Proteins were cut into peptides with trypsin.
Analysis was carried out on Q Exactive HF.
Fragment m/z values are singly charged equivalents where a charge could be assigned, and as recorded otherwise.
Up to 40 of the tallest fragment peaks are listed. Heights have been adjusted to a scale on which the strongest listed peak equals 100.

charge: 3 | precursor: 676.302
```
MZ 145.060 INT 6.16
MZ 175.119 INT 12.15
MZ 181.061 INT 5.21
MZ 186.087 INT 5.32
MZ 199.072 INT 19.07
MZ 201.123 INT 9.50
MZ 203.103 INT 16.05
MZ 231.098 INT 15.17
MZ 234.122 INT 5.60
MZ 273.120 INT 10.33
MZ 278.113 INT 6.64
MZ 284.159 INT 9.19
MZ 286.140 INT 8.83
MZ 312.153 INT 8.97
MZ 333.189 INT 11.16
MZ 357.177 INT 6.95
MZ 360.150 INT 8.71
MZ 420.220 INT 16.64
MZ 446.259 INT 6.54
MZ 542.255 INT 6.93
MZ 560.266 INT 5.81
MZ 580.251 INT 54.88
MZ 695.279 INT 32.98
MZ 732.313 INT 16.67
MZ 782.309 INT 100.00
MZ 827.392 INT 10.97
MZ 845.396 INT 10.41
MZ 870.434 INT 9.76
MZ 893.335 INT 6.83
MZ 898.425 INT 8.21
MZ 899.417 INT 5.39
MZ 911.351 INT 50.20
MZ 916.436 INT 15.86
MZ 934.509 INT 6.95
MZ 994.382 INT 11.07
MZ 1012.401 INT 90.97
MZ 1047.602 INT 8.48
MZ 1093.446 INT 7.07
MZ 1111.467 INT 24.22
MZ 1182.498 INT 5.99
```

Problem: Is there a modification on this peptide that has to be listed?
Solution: Yes, this peptide carries carbamidomethylation on C16.

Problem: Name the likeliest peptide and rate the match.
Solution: SGQSSLGDLAVTESDC[+57.0215]SSAR [0.99]

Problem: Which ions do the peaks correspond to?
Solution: {"175.12": "y1", "333.19": "y3", "420.22": "y4", "580.25": "y5", "695.28": "y6", "782.31": "y7", "911.35": "y8", "1012.40": "y9", "1111.47": "y10", "1182.50": "y11", "145.06": "b2", "273.12": "b3", "360.15": "b4", "560.27": "b6", "732.31": "b8", "845.40": "b9", "916.44": "b10", "893.34": "y8-H2O", "994.38": "y9-H2O", "1093.45": "y10-H2O", "542.26": "b6-H2O", "827.39": "b9-H2O", "898.43": "b10-H2O", "899.42": "b10-NH3", "186.09": "internal-GQ", "201.12": "internal-SL", "203.10": "internal-TE-CO", "231.10": "internal-TE", "286.14": "internal-LGD", "357.18": "internal-GDLA"}

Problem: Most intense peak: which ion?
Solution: m/z 782.309: y7, the last 7 residues (SDCSSAR), charge 1+.

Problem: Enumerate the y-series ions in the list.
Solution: y1, y3, y4, y5, y6, y7, y8, y9, y10 and y11.